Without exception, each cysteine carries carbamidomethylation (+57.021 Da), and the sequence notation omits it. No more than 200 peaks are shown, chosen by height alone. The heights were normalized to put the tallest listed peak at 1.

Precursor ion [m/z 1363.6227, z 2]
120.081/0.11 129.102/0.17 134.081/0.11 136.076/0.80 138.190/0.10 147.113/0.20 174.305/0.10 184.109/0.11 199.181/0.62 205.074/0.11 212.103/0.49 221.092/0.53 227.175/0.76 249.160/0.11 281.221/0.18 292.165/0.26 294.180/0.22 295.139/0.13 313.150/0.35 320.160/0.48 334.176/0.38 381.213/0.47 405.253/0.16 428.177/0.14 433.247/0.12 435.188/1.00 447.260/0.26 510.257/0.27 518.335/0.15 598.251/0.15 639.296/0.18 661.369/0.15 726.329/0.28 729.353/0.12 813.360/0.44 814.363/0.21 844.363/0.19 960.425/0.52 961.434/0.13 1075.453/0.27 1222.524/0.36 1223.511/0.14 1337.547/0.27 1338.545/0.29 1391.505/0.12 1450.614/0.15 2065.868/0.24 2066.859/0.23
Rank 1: LLYGVDPNTSSEIDFDFSSEESFK [near certain]
Molecular formula: C122H176N26O45 | Matched intensity: 83% | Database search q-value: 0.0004 | From protein: Acetyl-CoA carboxylase (CUT6, A0A9P8NP38) | Position in protein: 413-436 | Precursor neutral mass: 2725.231 Da | Order taken from the database: Y3-G4, V5-D6, P7-I13
Explained peaks: 147.11 (y1), 294.18 (y2), 381.21 (y3), 510.26 (y4), 639.30 (y5), 726.33 (y6), 813.36 (y7), 960.43 (y8), 1075.45 (y9), 1222.52 (y10), 1337.55 (y11), 2065.87 (y18), 227.18 (b2), 447.26 (b4), 129.10 (y1-H2O), 199.18 (a2), 184.11 (internal PN-CO), 212.10 (internal PN), 221.09 (internal YG), 295.14 (internal PNT-H2O), 313.15 (internal PNT), 320.16 (internal YGV), 334.18 (internal LYG), 428.18 (internal DPNT), 433.25 (internal LYGV), 435.19 (internal YGVD), 120.08 (imm(F)), 136.08 (imm(Y)), 814.36 (y7+i), 961.43 (y8+i), 1338.55 (y11+i), 2066.86 (y18+i)

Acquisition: The sample originates from Aspergillus fumigatus CEA10. Sample conditions: strain: CEA10; extract: SDS buffer extract. The protease here was trypsin. The instrument used was Q Exactive HF.